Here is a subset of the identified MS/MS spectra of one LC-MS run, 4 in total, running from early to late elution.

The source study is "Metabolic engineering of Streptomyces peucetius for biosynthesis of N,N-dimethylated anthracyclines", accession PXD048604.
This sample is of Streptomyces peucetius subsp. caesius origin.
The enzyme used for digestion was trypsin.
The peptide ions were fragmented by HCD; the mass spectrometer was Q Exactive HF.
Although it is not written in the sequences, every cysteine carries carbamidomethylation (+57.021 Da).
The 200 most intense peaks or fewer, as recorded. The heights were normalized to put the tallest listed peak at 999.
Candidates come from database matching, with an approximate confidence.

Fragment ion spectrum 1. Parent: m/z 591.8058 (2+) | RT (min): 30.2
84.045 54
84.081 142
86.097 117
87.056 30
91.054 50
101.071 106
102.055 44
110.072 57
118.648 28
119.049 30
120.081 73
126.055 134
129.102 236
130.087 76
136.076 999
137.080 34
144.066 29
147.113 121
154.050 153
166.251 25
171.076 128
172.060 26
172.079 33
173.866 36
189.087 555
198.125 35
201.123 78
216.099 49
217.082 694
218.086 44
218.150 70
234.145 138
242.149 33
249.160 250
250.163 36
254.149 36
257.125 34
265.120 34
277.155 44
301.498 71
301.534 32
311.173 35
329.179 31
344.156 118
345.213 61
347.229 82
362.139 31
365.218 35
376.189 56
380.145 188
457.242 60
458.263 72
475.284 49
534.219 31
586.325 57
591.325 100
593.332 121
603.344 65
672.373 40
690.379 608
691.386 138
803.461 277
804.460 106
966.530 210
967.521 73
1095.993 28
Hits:
1. SEYLSQQLSK, 0.99
Calculated monoisotopic mass: 1181.5928 Da
What each peak is:
| m/z | ion |
|---|---|
| 147.113 | y1 +K |
| 234.145 | y2 +S |
| 347.229 | y3 +L |
| 475.284 | y4 +Q |
| 603.344 | y5 +Q |
| 690.379 | y6 +S |
| 803.461 | y7 +L |
| 966.530 | y8 +Y |
| 217.082 | b2 +SE |
| 380.145 | b3 +Y |
| 129.102 | y1-H2O |
| 130.087 | y1-NH3 |
| 458.263 | y4-NH3 |
| 586.325 | y5-NH3 |
| 672.373 | y6-H2O |
| 362.139 | b3-H2O |
| 189.087 | a2 |
| 201.123 | internal-LS |
| 216.099 | internal-SQ |
| 242.149 | internal-QL |
| 249.160 | internal-YL-CO |
| 257.125 | internal-QQ |
| 277.155 | internal-YL |
| 311.173 | internal-LSQ-H2O |
| 329.179 | internal-LSQ |
| 344.156 | internal-SQQ |
| 457.242 | internal-LSQQ |
| 84.045 | E-H2O immonium |
| 84.081 | K-NH3 immonium |
| 86.097 | L/I immonium |
| 101.071 | Q immonium |
| 102.055 | E immonium |
| 136.076 | Y immonium |
| 137.080 | Y immonium isotope |
| 218.086 | b2 isotope |
| 250.163 | internal-YL-CO isotope |
| 691.386 | y6 isotope |
| 804.460 | y7 isotope |

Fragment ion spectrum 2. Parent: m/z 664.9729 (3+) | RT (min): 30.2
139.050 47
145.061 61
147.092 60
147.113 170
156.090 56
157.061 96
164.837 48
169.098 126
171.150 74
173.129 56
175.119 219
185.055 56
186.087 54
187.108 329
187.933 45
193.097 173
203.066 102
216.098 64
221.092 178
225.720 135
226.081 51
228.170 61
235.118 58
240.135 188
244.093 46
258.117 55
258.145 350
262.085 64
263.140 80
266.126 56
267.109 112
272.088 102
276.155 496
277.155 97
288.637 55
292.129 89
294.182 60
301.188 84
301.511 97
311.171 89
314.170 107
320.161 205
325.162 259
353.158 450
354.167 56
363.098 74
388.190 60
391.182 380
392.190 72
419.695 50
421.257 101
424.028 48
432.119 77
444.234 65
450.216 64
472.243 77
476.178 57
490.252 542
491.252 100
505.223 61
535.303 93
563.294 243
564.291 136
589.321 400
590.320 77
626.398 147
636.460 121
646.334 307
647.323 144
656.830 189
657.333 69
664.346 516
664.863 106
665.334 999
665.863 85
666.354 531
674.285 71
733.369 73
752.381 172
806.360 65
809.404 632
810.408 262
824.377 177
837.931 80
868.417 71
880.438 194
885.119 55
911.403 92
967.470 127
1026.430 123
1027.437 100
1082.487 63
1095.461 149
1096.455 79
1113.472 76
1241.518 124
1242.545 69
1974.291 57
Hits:
1. SGAHPLTCSDSAGYVVDEK, 0.99
Calculated monoisotopic mass: 1991.8895 Da
What each peak is:
| m/z | ion |
|---|---|
| 147.113 | y1 +K |
| 276.155 | y2 +E |
| 391.182 | y3 +D |
| 490.252 | y4 +V |
| 589.321 | y5 +V |
| 752.381 | y6 +Y |
| 809.404 | y7 +G |
| 880.438 | y8 +A |
| 967.470 | y9 +S |
| 1082.487 | y10 +D |
| 145.061 | b2 +SG |
| 216.098 | b3 +A |
| 353.158 | b4 +H |
| 450.216 | b5 +P |
| 563.294 | b6 +L |
| 824.377 | b8 +TC |
| 911.403 | b9 +S |
| 1026.430 | b10 +D |
| 1113.472 | b11 +S |
| 1241.518 | b13 +AG |
| 258.145 | y2-H2O |
| 472.243 | y4-H2O |
| 646.334 | b7-H2O |
| 806.360 | b8-H2O |
| 1095.461 | b11-H2O |
| 325.162 | a4 |
| 185.055 | internal-SD-H2O |
| 193.097 | internal-GY-CO |
| 203.066 | internal-SD |
| 221.092 | internal-GY |
| 235.118 | internal-HP |
| 262.085 | internal-TC |
| 263.140 | internal-YV |
| 266.126 | internal-GAH |
| 292.129 | internal-AGY |
| 314.170 | internal-VVD |
| 320.161 | internal-GYV |
| 363.098 | internal-CSD |
| 674.285 | internal-PLTCSD |
| 277.155 | y2 isotope |
| 491.252 | y4 isotope |
| 590.320 | y5 isotope |
| 810.408 | y7 isotope |
| 1027.437 | b10 isotope |
| 1096.455 | b11-H2O isotope |

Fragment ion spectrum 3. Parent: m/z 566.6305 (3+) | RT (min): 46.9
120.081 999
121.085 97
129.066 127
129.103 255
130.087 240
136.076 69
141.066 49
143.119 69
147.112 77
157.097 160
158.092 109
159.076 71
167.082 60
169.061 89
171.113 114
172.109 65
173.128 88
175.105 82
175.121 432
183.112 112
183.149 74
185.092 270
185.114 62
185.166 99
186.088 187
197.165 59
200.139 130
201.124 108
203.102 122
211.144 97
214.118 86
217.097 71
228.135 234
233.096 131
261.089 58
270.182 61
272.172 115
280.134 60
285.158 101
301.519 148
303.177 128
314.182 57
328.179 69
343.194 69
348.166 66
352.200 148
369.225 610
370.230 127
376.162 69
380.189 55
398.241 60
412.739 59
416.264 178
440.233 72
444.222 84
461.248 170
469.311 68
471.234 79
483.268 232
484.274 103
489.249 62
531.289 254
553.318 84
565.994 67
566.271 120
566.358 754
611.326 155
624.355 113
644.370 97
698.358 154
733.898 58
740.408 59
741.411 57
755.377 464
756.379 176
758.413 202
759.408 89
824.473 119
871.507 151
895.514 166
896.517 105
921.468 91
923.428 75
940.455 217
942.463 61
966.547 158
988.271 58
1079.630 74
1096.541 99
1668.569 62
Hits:
1. GGFGGILGVGQGSQNPPR, 0.99
Calculated monoisotopic mass: 1696.8645 Da
What each peak is:
| m/z | ion |
|---|---|
| 175.121 | y1 +R |
| 272.172 | y2 +P |
| 369.225 | y3 +P |
| 185.114 | y3++ |
| 483.268 | y4 +N |
| 611.326 | y5 +Q |
| 698.358 | y6 +S |
| 755.377 | y7 +G |
| 940.455 | y9 +GQ |
| 1096.541 | y11 +GV |
| 376.162 | b5 |
| 489.249 | b6 +I |
| 758.413 | b9 +LGV |
| 158.092 | y1-NH3 |
| 352.200 | y3-NH3 |
| 923.428 | y9-NH3 |
| 471.234 | b6-H2O |
| 740.408 | b9-H2O |
| 348.166 | a5 |
| 461.248 | a6 |
| 129.103 | internal-GV-CO |
| 143.119 | internal-GI-CO |
| 157.097 | internal-GV |
| 171.113 | internal-GI |
| 186.088 | internal-GQ |
| 214.118 | internal-GVG |
| 228.135 | internal-GGI |
| 270.182 | internal-LGV |
| 285.158 | internal-VGQ |
| 120.081 | F immonium |
| 121.085 | F immonium isotope |
| 370.230 | y3 isotope |
| 484.274 | y4 isotope |
| 741.411 | b9-H2O isotope |
| 756.379 | y7 isotope |

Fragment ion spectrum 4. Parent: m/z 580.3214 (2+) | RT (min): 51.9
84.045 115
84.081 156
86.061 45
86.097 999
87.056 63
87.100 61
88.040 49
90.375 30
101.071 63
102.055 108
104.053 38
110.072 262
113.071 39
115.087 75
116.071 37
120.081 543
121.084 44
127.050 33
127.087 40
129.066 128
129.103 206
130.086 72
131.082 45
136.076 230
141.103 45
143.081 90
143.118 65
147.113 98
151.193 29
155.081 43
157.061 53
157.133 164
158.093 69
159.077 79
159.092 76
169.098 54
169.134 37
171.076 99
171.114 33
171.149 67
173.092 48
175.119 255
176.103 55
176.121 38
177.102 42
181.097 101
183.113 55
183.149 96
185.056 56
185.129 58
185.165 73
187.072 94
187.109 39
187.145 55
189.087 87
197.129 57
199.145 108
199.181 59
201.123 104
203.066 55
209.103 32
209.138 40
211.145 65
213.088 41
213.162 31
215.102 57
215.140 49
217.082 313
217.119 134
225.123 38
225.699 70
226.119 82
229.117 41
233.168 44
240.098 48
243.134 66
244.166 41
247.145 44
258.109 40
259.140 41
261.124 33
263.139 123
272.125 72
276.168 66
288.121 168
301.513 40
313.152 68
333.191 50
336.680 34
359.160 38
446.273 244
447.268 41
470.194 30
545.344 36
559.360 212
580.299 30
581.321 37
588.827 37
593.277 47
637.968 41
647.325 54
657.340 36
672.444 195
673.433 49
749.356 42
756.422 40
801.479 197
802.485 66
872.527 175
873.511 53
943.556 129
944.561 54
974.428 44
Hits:
1. TDAAELLGLTR, 0.99
Calculated monoisotopic mass: 1158.6245 Da
What each peak is:
| m/z | ion |
|---|---|
| 175.119 | y1 +R |
| 276.168 | y2 +T |
| 446.273 | y4 +GL |
| 559.360 | y5 +L |
| 672.444 | y6 +L |
| 801.479 | y7 +E |
| 872.527 | y8 +A |
| 943.556 | y9 +A |
| 217.082 | b2 +TD |
| 288.121 | b3 +A |
| 359.160 | b4 +A |
| 158.093 | y1-NH3 |
| 259.140 | y2-NH3 |
| 470.194 | b5-H2O |
| 189.087 | a2 |
| 258.109 | internal-DAA |
| 272.125 | internal-AAE |
| 84.045 | E-H2O immonium |
| 86.097 | L/I immonium |
| 88.040 | D immonium |
| 102.055 | E immonium |
| 87.100 | L/I immonium isotope |
| 176.121 | y1 isotope |
| 802.485 | y7 isotope |
| 944.561 | y9 isotope |